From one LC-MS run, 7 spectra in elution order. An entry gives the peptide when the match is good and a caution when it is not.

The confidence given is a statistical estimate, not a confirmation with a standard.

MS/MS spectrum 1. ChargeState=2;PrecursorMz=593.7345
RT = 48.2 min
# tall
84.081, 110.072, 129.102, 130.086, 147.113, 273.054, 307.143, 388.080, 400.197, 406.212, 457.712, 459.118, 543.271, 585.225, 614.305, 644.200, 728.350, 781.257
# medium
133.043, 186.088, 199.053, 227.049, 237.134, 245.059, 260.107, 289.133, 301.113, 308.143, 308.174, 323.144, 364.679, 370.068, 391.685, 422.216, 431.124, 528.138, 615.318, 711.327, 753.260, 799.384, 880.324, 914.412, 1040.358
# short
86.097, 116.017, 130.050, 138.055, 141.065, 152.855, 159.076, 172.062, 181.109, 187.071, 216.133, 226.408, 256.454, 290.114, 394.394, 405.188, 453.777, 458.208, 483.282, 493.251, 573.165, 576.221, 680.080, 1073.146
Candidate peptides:
1. C(+39.99)EDANAHVC(+57.02)K, probability 75%
Peak labels: 147.113 [y1], 307.143 [y2], 406.212 [y3], 543.271 [y4], 614.305 [y5], 728.350 [y6], 364.679 [y6(2+)], 799.384 [y7], 400.197 [y7(2+)], 914.412 [y8], 457.712 [y8(2+)], 273.054 [b2], 388.080 [b3], 459.118 [b4], 573.165 [b5], 644.200 [b6], 781.257 [b7], 880.324 [b8], 1040.358 [b9], 129.102 [y1-H2O], 130.086 [y1-NH3], 289.133 [y2-H2O], 290.114 [y2-NH3], 711.327 [y6-NH3], 391.685 [y7-NH3(2+)], 370.068 [b3-H2O], 116.017 [a1], 245.059 [a2], 431.124 [a4], 753.260 [a7], 585.225 [p-NH3(2+)], 159.076 [int. DA-CO], 186.088 [int. AN], 187.071 [int. DA], 237.134 [int. HV], 260.107 [int. VC(+57.02)], 301.113 [int. DAN], 308.174 [int. AHV], 323.144 [int. NAH], 422.216 [int. NAHV], 84.081 [imm K-NH3], 110.072 [imm H], 133.043 [imm C(cam)]

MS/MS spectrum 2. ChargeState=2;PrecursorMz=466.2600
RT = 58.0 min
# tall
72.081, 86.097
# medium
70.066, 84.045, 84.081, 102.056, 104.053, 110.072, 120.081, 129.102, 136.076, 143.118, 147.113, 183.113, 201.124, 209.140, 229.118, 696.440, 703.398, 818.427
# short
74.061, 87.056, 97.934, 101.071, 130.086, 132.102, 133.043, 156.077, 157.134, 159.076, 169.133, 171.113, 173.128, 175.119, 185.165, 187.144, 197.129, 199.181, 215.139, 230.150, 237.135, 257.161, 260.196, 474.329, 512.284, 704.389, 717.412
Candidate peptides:
1. LDNDTLLK, probability 85%
Peak labels: 147.113 [y1], 260.196 [y2], 474.329 [y4], 703.398 [y6], 818.427 [y7], 229.118 [b2], 129.102 [y1-H2O], 130.086 [y1-NH3], 201.124 [a2], 187.144 [int. TL-CO], 197.129 [int. TL-H2O], 215.139 [int. TL], 74.061 [imm T], 84.081 [imm K-NH3], 86.097 [imm L/I], 87.056 [imm N]

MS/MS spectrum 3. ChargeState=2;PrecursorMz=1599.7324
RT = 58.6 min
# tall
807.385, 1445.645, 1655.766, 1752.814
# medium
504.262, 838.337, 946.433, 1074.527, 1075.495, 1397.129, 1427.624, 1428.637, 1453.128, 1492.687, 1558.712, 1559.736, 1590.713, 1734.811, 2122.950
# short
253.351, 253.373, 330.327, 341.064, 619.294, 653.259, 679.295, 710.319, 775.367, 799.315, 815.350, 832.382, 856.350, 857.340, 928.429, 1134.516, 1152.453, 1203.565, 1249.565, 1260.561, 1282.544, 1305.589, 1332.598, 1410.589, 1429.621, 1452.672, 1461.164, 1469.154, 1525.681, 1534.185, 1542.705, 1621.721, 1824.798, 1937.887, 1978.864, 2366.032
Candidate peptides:
1. LYQGQGGQGGEGGAGGAPPPEEEKPTEDKDEL as its M+1 isotope, probability 90%
Peak labels: 504.262 [y4], 619.294 [y5], 1074.527 [y9], 1203.565 [y10], 1332.598 [y11], 1558.712 [y13], 1655.766 [y14], 1752.814 [y15], 1937.887 [y18], 2122.950 [y21], 2366.032 [y24], 1397.129 [y29(2+)], 1461.164 [y30(2+)], 832.382 [b8], 946.433 [b10], 1075.495 [b11], 1260.561 [b14], 1445.645 [b17], 1542.705 [b18], 1469.154 [b30(2+)], 1734.811 [y15-H2O], 1534.185 [y31-NH3(2+)], 928.429 [b10-H2O], 1427.624 [b17-H2O], 1428.637 [b17-NH3], 1525.681 [b18-NH3], 1621.721 [b19-H2O], 1590.713 [p-NH3(2+)], 679.295 [int. PPPEEE]

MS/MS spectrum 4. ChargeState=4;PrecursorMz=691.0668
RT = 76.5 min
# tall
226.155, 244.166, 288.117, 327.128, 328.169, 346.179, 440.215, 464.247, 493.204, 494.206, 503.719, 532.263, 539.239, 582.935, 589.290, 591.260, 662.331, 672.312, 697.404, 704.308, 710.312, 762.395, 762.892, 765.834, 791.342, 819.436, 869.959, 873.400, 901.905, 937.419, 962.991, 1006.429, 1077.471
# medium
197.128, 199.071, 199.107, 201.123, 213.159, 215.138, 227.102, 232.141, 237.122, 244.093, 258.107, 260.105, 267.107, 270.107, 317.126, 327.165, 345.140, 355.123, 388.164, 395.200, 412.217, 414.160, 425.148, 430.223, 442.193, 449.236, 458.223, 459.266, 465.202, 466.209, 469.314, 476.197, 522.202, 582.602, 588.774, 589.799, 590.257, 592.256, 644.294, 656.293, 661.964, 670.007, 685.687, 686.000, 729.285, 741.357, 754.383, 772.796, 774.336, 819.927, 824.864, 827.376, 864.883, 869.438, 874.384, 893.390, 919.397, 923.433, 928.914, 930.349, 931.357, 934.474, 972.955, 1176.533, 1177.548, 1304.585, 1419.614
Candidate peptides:
1. AGESILGMQ(+0.98)AGPTQDQVASQSGDHYGR, probability 65%
2. AGESILGMQAGPTQDQVASQSGDHYGR as its M+1 isotope, probability 25%
The extra dalton could be deamidation or an isotope peak.
Peak labels (best match): 232.141 [y2], 395.200 [y3], 532.263 [y4], 704.308 [y6], 791.342 [y7], 919.397 [y8], 1006.429 [y9], 503.719 [y9(2+)], 1077.471 [y10], 539.239 [y10(2+)], 1176.533 [y11], 588.774 [y11(2+)], 1304.585 [y12], 1419.614 [y13], 710.312 [y13(2+)], 774.336 [y14(2+)], 824.864 [y15(2+)], 873.400 [y16(2+)], 582.602 [y16(3+)], 901.905 [y17(2+)], 937.419 [y18(2+)], 258.107 [b3], 345.140 [b4], 458.223 [b5], 644.294 [y12-NH3(2+)], 765.834 [y14-NH3(2+)], 864.883 [y16-NH3(2+)], 893.390 [y17-NH3(2+)], 928.914 [y18-NH3(2+)], 327.128 [b4-H2O], 440.215 [b5-H2O], 741.357 [b8-H2O], 327.165 [int. PTQ], 442.193 [int. PTQD], 582.935 [y16(3+) isotope]

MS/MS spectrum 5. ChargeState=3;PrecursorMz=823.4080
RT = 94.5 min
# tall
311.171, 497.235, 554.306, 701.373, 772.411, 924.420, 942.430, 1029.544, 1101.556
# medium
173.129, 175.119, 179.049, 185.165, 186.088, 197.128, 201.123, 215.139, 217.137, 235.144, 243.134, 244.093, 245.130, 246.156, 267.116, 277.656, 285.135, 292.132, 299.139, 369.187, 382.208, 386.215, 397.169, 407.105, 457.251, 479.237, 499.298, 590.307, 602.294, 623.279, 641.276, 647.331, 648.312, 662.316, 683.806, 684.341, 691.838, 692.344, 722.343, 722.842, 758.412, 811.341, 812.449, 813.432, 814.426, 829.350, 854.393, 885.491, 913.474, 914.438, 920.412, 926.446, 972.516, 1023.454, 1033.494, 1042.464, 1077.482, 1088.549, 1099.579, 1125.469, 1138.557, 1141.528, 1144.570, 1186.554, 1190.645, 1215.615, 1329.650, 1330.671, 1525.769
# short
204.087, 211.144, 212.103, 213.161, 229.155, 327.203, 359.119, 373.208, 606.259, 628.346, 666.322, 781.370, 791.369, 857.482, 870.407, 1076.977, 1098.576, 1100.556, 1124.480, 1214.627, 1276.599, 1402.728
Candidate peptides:
1. HFSGPDSTLPVNADGSLAFPAPNR as its M+1 isotope, probability 99%
Peak labels: 175.119 [y1], 386.215 [y3], 457.251 [y4], 554.306 [y5], 277.656 [y5(2+)], 701.373 [y6], 772.411 [y7], 885.491 [y8], 972.516 [y9], 1029.544 [y10], 1144.570 [y11], 1215.615 [y12], 1329.650 [y13], 1525.769 [y15], 285.135 [b2], 641.276 [b6], 829.350 [b8], 942.430 [b9], 1138.557 [b11], 662.316 [b13(2+)], 369.187 [y3-NH3], 684.341 [y6-NH3], 811.341 [b8-H2O], 924.420 [b9-H2O], 914.438 [a9], 173.129 [int. SL-CO], 186.088 [int. NA], 197.128 [int. PV], 201.123 [int. SL], 211.144 [int. LP], 212.103 [int. PN], 215.139 [int. TL], 244.093 [int. ADG], 245.130 [int. FP], 311.171 [int. PVN], 382.208 [int. PVNA], 497.235 [int. PVNAD]

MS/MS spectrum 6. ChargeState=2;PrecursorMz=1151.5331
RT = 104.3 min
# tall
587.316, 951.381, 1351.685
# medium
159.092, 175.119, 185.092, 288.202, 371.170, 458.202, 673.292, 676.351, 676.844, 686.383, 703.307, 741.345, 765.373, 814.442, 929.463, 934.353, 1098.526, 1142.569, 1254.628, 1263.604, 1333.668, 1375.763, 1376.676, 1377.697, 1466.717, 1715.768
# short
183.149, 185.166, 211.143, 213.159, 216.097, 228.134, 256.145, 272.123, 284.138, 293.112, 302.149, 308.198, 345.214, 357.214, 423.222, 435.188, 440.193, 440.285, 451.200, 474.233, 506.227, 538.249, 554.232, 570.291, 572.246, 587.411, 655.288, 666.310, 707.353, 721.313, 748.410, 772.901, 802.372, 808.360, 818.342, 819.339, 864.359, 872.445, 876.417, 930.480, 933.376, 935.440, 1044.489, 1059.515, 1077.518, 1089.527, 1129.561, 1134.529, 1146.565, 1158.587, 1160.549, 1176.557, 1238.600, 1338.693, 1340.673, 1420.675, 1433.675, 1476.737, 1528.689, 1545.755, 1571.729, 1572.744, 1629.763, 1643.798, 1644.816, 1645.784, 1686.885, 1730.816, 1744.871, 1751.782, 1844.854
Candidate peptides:
1. SPWSNTYDPPLDDGAVPSDRL, probability 99%
Peak labels: 288.202 [y2], 587.316 [y5], 686.383 [y6], 814.442 [y8], 929.463 [y9], 1044.489 [y10], 1254.628 [y12], 1351.685 [y13], 676.351 [y13(2+)], 1466.717 [y14], 1629.763 [y15], 1730.816 [y16], 1844.854 [y17], 185.092 [b2], 371.170 [b3], 458.202 [b4], 572.246 [b5], 673.292 [b6], 951.381 [b8], 1715.768 [b16], 570.291 [y5-NH3], 1333.668 [y13-H2O], 440.193 [b4-H2O], 554.232 [b5-H2O], 655.288 [b6-H2O], 818.342 [b7-H2O], 819.339 [b7-NH3], 933.376 [b8-H2O], 934.353 [b8-NH3], 183.149 [int. PL-CO], 211.143 [int. PL], 216.097 [int. NT], 228.134 [int. GAV], 256.145 [int. PW-CO], 284.138 [int. PW], 308.198 [int. PPL], 423.222 [int. DPPL], 538.249 [int. PPLDD], 159.092 [imm W]

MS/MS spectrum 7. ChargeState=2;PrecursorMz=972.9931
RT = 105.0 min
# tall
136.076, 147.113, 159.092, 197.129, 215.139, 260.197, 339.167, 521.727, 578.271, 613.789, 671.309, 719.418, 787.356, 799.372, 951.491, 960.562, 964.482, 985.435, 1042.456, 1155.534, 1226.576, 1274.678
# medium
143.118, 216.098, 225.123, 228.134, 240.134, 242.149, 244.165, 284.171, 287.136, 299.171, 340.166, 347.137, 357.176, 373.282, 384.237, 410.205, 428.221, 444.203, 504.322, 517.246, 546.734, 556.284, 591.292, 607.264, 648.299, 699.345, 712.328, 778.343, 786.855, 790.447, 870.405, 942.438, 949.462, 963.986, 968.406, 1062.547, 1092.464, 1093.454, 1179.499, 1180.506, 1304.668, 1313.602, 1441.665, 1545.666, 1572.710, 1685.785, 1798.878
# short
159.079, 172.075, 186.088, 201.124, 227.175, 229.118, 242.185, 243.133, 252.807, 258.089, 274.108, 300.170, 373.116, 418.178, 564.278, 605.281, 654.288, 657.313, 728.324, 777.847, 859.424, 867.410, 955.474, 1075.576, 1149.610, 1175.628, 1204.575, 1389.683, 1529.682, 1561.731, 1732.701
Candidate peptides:
1. (+43.01)-AIRGDDGAADGLASQMLLK, probability 50%
Peak labels: 147.113 [y1], 260.197 [y2], 373.282 [y3], 504.322 [y4], 719.418 [y6], 790.447 [y7], 960.562 [y9], 1075.576 [y10], 1274.678 [y13], 1389.683 [y14], 1561.731 [y16], 859.424 [y17(2+)], 228.134 [b2], 384.237 [b3], 556.284 [b5], 671.309 [b6], 728.324 [b7], 799.372 [b8], 870.405 [b9], 985.435 [b10], 1042.456 [b11], 521.727 [b11(2+)], 1155.534 [b12], 578.271 [b12(2+)], 1226.576 [b13], 613.789 [b13(2+)], 1313.602 [b14], 657.313 [b14(2+)], 1441.665 [b15], 1572.710 [b16], 786.855 [b16(2+)], 1685.785 [b17], 1798.878 [b18], 242.185 [y2-H2O], 654.288 [b6-NH3], 968.406 [b10-NH3], 605.281 [b13-NH3(2+)], 648.299 [b14-H2O(2+)], 712.328 [b15-H2O(2+)], 777.847 [b16-H2O(2+)], 778.343 [b16-NH3(2+)], 963.986 [p-H2O(2+)], 964.482 [p-NH3(2+)], 216.098 [int. SQ], 227.175 [int. LL], 242.149 [int. GLA], 287.136 [int. ASQ], 347.137 [int. SQM], 357.176 [int. ADGL], 418.178 [int. ASQM], 787.356 [b16(2+) isotope]

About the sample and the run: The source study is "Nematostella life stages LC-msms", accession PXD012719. Material from Nematostella vectensis was analysed. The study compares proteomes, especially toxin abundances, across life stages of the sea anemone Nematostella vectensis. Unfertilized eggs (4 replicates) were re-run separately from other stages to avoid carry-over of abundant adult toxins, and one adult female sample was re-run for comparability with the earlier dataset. The digestion used trypsin. Fragment spectra were generated by HCD and measured on Q Exactive.